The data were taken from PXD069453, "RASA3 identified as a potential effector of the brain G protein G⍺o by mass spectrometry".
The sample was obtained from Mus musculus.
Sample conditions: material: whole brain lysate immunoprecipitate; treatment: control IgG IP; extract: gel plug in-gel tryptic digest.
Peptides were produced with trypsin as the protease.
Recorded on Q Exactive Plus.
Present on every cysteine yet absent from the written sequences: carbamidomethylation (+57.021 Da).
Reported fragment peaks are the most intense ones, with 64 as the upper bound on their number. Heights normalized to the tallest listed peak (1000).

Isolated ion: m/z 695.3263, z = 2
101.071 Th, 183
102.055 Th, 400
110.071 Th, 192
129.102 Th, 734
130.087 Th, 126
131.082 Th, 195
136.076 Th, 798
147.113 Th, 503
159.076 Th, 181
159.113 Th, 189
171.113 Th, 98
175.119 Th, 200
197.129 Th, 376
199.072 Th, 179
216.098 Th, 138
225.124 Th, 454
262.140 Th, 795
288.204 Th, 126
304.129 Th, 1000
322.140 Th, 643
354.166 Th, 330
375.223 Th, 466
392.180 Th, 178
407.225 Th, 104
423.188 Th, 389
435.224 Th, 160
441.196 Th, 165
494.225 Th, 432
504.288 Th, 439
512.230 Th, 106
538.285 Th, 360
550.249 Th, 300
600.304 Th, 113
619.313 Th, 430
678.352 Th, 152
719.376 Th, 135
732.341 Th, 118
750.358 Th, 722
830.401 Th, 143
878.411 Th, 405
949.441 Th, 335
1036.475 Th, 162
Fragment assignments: 147.11 [y1], 504.29 [y4], 619.31 [y5], 750.36 [y6], 878.41 [y7], 949.44 [y8], 1036.48 [y9], 225.12 [b2], 354.17 [b3], 441.20 [b4], 512.23 [b5], 129.10 [y1-H2O], 130.09 [y1-NH3], 732.34 [y6-H2O], 423.19 [b4-H2O], 494.23 [b5-H2O], 197.13 [a2], 131.08 [int. SA-CO], 159.08 [int. SA], 101.07 [immonium Q], 102.06 [immonium E]
Match: (-17.03)-QLESAQMDSNRK [almost certain, 99%]
Formula: C55H92N18O22S; Precursor mass error: +1.9 ppm; Share of listed intensity explained: 53%; Cleavages seen: 8 of 11; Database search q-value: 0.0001